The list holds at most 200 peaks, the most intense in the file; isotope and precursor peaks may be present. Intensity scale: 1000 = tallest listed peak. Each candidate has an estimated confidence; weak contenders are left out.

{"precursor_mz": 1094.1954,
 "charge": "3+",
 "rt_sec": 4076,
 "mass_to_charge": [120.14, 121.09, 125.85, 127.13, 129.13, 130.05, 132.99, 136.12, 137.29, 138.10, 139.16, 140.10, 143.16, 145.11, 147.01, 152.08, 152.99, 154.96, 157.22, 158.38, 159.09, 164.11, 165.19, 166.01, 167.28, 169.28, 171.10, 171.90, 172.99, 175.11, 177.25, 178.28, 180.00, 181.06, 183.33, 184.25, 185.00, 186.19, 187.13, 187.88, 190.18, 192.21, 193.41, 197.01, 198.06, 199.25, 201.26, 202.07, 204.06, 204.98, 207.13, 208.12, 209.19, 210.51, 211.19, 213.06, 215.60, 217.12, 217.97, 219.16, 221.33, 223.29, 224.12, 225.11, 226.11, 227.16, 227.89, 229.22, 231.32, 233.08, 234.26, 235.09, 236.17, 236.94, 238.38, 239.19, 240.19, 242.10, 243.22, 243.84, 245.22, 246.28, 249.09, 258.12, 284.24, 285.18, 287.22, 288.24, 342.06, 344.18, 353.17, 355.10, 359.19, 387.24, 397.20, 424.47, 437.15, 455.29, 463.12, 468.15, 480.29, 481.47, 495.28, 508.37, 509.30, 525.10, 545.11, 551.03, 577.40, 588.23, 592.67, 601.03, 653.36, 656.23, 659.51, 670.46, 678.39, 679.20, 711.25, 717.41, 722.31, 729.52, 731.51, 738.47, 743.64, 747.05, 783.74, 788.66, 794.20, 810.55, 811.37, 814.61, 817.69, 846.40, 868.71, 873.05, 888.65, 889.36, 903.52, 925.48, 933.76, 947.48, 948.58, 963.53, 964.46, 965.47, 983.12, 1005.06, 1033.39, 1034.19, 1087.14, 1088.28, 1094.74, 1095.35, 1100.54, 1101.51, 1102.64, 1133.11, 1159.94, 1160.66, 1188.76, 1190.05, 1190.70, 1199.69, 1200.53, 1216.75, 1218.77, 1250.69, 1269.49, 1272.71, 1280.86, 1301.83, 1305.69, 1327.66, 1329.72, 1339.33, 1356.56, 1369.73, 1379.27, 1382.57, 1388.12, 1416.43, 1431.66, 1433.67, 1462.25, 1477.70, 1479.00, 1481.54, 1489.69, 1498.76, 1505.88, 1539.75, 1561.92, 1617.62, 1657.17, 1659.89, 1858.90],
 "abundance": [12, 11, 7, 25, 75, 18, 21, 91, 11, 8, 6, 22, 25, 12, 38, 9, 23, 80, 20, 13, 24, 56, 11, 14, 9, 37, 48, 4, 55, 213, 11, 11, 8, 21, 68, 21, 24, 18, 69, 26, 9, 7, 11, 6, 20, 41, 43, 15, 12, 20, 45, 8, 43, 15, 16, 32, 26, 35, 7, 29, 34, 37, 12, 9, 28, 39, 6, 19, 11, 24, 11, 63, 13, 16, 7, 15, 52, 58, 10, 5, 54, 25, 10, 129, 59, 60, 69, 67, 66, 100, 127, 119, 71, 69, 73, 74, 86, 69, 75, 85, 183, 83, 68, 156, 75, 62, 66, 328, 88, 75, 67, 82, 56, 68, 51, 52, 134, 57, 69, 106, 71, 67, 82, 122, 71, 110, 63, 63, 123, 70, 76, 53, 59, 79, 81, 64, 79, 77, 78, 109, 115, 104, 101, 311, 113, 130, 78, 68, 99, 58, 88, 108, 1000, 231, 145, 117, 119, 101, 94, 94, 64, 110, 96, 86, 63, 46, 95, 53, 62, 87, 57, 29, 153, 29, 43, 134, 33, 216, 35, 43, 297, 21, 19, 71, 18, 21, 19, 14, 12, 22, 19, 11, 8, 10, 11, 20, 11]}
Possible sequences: {"AVSLHPGIEADQVADNTSFEVHGLDTAETTR": 0.90}
Molecular formula: C139H218N40O52
Explained intensity: 24%
Cleavages seen: 13 of 30
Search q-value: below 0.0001
Neutral mass: 3279.564 Da
Assigned peaks:
175.11	y1
678.39	y6
397.20	y7++
963.53	y9
1100.54	y10
551.03	y10++
1199.69	y11
738.47	y13++
925.48	y26+++
171.10	b2
258.12	b3
508.37	b5
1218.77	b12
659.51	b13++
903.52	b18++
1388.12	b27++
157.22	y1-H2O
359.19	y3-H2O
240.19	b3-H2O
143.16	a2
577.40	y5 or a6
1088.28	p-H2O+++
120.14	imm(F)
679.20	y6 isotope
964.46	y9 isotope
1101.51	y10 isotope

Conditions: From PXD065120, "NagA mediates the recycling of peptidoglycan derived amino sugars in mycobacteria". Biological source: Mycolicibacterium smegmatis. Sample conditions: material: whole cells; medium: Middlebrook 7H9; time: mid-exponential phase (OD600 0.8); genotype: wild type. Digest: trypsin. Run on Orbitrap Fusion. Fragment masses are of low resolution, good to about 0.5 m/z.